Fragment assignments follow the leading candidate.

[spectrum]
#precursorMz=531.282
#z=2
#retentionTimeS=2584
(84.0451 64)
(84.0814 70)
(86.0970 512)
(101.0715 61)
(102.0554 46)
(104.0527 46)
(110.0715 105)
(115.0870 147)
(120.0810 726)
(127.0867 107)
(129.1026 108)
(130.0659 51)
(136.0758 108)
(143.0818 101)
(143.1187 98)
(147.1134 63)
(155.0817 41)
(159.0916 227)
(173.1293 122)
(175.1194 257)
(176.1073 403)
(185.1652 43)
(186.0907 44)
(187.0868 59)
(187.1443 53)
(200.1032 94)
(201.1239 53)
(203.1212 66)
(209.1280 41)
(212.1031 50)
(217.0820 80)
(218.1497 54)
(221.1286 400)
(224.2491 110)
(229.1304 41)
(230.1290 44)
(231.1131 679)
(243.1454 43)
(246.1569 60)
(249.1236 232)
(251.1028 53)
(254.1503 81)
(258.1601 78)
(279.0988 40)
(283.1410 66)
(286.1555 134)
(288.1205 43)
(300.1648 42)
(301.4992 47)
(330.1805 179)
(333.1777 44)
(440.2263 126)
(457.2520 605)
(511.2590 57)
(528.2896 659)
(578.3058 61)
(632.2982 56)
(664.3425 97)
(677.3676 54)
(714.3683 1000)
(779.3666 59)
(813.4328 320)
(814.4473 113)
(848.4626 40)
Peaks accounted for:
- 175.1194: y(1) +R
- 246.1569: y(2) +A
- 457.2520: y(4) +PN
- 229.1304: y(4) 2+
- 528.2896: y(5) +A
- 714.3683: y(6) +W
- 813.4328: y(7) +V
- 249.1236: b(2) +FT
- 440.2263: y(4)-NH3
- 511.2590: y(5)-NH3
- 231.1131: b(2)-H2O
- 330.1805: b(3)-H2O
- 221.1286: a(2)
- 173.1293: internal TV-CO
- 201.1239: internal TV
- 212.1031: internal PN
- 258.1601: internal VW-CO
- 283.1410: internal APN
- 286.1555: internal VW
- 120.0810: imm F
- 159.0916: imm W
What it could be:
1. FTVWAPNAR, probability 99%
Modified residues: none; Formula: C50H72N14O12; Calculated monoisotopic mass: 1060.5454 Da; Protein's organism: Streptomyces peucetius; Residues the ladder does not order: F1-T2, P6-N7

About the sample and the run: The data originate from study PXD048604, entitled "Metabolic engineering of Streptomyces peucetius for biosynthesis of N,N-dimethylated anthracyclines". Species sampled: Streptomyces peucetius subsp. caesius. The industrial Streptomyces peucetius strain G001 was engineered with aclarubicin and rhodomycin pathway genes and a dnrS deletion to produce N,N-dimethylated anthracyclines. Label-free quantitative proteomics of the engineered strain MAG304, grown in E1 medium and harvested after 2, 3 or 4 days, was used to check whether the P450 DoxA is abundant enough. Proteins were digested with trypsin. Recorded with HCD fragmentation (instrument: Q Exactive HF).